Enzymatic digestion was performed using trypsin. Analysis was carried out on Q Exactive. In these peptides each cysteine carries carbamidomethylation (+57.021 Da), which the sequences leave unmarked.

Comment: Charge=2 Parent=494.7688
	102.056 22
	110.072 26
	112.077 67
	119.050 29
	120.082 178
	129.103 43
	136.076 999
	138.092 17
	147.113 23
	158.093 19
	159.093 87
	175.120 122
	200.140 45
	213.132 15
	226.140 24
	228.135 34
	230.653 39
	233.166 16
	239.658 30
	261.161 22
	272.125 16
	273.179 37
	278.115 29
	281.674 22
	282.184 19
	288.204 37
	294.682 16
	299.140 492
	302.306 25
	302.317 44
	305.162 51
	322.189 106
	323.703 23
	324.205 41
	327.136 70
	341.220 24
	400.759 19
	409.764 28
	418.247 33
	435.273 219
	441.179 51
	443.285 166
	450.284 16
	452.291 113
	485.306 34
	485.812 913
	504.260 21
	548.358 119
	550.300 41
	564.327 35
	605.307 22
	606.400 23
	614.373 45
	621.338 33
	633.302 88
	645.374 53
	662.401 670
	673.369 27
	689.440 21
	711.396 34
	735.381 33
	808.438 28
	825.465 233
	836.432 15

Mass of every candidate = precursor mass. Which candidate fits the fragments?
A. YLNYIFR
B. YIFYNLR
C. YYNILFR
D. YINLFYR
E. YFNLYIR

C (YYNILFR). How many b and y ions match? 4 for A, 3 for B, 8 for C, 2 for D and 3 for E.

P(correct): 0.99
Peak labels: imm(F) = 120.082; imm(Y) = 136.076; y1-NH3 = 158.093; y1 = 175.120; int(NI-CO) = 200.140; int(NI) = 228.135; int(LF-CO) = 233.166; int(LF) = 261.161; int(YN) = 278.115; a2 = 299.140; y2-NH3 = 305.162; y2 = 322.189; b2 = 327.136; int(NIL) = 341.220; y3-NH3 = 418.247; y3 = 435.273; b3 = 441.179; y4 = 548.358; y5-NH3 = 645.374; y5 = 662.401; y6-NH3 = 808.438; y6 = 825.465